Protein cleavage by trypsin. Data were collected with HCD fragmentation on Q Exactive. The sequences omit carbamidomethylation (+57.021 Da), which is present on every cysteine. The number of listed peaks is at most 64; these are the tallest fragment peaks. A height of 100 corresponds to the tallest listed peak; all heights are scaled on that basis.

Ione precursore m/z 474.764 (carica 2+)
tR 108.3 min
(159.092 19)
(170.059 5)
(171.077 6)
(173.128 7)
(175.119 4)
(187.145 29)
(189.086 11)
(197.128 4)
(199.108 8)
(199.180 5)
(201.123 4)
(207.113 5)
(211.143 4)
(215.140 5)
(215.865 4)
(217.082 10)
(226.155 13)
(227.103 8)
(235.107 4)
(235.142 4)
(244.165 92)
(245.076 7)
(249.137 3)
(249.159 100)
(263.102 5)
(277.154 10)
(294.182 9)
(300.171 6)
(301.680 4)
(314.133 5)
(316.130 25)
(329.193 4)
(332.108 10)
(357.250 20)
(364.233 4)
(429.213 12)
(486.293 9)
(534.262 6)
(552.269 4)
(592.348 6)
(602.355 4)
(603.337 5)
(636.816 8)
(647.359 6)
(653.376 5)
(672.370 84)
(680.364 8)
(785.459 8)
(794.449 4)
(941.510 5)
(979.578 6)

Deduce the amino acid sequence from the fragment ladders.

Precursor: m/z 474.764; charge: 2+; neutral mass: 947.513 Da.

Reading the y ions from the C-terminus, with water plus a proton (19.018) as the start:
y2 244.165: +225.147 = a gap consistent with K + P
y3 357.250: +113.085 = L/I
y4 486.293: +129.043 = E
y5 672.370: +186.077 = W
y6 785.459: +113.089 = L/I
MH+ exceeds the last y ion by 163.06, corresponding to Y

Reading, N- to C-terminus: YLWEL[225.147 Da] (unresolved stretches are given as masses). Any L could be I.

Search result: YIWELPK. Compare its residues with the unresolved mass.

PK accounts for the 225.147 gap (calc. 225.148).
Calculated mass 947.512 Da; observed 947.513 Da.

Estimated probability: 99%
Ion assignments: W immonium (159.092), int LP (211.143), y2-H2O+ (226.155), y2+ (244.165), a2+ (249.159), b2+ (277.154), int IW (300.171), int WE (316.130), y3+ (357.250), int IWE (429.213), y4+ (486.293), y5+ (672.370), y6+ (785.459)